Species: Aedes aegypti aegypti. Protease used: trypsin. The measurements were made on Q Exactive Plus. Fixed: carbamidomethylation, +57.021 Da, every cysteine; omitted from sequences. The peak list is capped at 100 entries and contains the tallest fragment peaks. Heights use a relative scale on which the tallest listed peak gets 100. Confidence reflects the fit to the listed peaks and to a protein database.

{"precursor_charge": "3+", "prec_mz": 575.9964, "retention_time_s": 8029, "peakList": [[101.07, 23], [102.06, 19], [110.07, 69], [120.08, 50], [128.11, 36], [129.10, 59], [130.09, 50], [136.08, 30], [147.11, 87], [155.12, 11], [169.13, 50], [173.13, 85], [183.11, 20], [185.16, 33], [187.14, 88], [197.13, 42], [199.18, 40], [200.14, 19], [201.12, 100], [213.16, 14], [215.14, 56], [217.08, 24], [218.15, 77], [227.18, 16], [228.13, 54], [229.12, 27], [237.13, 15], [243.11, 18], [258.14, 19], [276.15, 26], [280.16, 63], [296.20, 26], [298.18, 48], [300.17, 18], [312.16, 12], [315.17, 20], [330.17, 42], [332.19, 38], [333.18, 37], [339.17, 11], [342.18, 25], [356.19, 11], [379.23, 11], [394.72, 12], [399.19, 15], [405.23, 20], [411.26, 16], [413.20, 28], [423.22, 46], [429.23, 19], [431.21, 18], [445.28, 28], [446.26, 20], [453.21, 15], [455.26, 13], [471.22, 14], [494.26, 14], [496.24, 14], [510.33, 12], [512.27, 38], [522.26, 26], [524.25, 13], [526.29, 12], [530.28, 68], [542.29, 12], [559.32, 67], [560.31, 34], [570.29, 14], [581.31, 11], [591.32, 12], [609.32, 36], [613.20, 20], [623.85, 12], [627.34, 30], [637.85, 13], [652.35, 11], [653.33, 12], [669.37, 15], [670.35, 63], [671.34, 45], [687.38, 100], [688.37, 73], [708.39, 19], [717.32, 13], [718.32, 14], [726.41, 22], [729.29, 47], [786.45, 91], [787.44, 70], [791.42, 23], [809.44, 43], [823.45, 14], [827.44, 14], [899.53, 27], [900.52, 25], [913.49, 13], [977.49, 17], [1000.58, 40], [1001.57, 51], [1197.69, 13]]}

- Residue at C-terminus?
  Residue: lysine (K).

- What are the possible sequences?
  VTIDTPVTLVQNLNAK
Assignment confidence: confident
Also possible: -

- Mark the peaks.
  101.07 -> immonium Q, 129.10 -> y1-H2O, 130.09 -> y1-NH3, 147.11 -> y1, 173.13 -> a2, 183.11 -> b2-H2O, 200.14 -> y2-H2O, 201.12 -> b2, 218.15 -> y2, 280.16 -> y5^2, 296.20 -> b3-H2O, 298.18 -> int(TPV), 312.16 -> int(TID-H2O), 315.17 -> y3-NH3, 330.17 -> int(TID), 332.19 -> y3, 342.18 -> int(VQN), 356.19 -> int(QNL), 411.26 -> int(PVTL), 413.20 -> int(DTPV), 429.23 -> b4, 431.21 -> int(TIDT), 445.28 -> y4, 455.26 -> int(LVQN), 510.33 -> int(PVTLV), 512.27 -> b5-H2O, 530.28 -> b5, 542.29 -> y5-NH3, 559.32 -> y5, 609.32 -> b6-H2O, 627.34 -> b6, 670.35 -> y6-NH3, 687.38 -> y6, 708.39 -> b7-H2O, 726.41 -> b7, 786.45 -> y7, 809.44 -> b8-H2O, 899.53 -> y8, 1000.58 -> y9

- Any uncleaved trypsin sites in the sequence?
  No missed sites.

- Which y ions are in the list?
  y1, y2, y3, y4, y5, y6, y7, y8 and y9.